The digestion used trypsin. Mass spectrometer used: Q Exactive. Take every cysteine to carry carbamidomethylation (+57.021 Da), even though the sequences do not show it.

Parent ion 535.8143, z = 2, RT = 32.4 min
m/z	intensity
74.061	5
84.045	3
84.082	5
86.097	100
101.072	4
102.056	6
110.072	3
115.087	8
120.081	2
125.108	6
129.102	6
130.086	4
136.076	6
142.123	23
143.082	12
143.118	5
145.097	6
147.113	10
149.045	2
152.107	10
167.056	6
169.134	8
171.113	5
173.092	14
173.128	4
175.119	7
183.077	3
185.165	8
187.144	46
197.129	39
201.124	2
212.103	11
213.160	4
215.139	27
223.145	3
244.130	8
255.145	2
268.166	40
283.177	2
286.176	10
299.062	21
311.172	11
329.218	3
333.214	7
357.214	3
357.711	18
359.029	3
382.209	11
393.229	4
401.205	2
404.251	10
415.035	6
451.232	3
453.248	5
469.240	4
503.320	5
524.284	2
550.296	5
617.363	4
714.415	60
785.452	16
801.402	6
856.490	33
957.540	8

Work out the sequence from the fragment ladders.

The uncharged mass of the precursor at m/z 535.8143 (2+) is 1069.614 Da.

The y ions, taken from the C-terminus, build up from water plus a proton (19.018):
y1 147.113: +128.095 = K
y3 333.214: +186.101 = possibly S + V
y4 404.251: +71.037 = A
y5 503.320: +99.069 = V
y6 617.363: +114.043 = N
y7 714.415: +97.052 = P
y8 785.452: +71.037 = A
y9 856.490: +71.038 = A
y10 957.540: +101.050 = T
Step from the last y ion to MH+: 113.08 = L/I

b ladder from the N-terminus, baseline proton = 1.007:
b2 215.139: +214.132 = possibly L/I + T
b3 286.176: +71.037 = A
b4 357.214: +71.038 = A

Result: LTAAPNVA[186.101 Da]K, incomplete where a mass is shown. Read L as L or I.

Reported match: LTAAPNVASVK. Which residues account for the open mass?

- SV: calculated 186.100, observed 186.101
Total: 1069.613 Da calculated, 1069.614 Da from the precursor.

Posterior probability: 0.99
Fragment annotation: 86.097 [Imm-L/I], 714.415 [y7], 187.144 [a2], 268.166 [b3-H2O], 197.129 [b2-H2O], 856.490 [y9], 215.139 [b2], 357.711 [y7 2+], 785.452 [y8], 173.092 [int TA], 143.082 [int AA], 382.209 [int APNV], 212.103 [int PN], 311.172 [int PNV], 286.176 [b3], 147.113 [y1], 404.251 [y4], 957.540 [y10], 115.087 [int AA-CO], 244.130 [int TAA], 333.214 [y3], 129.102 [y1-H2O], 145.097 [int TA-CO], 74.061 [Imm-T], 171.113 [int VA], 84.082 [Imm-K-NH3], 550.296 [b6-H2O], 143.118 [int VA-CO], 503.320 [y5], 617.363 [y6], 469.240 [int PNVAS], 130.086 [y1-NH3], 393.229 [y8 2+], 329.218 [a4], 357.214 [b4]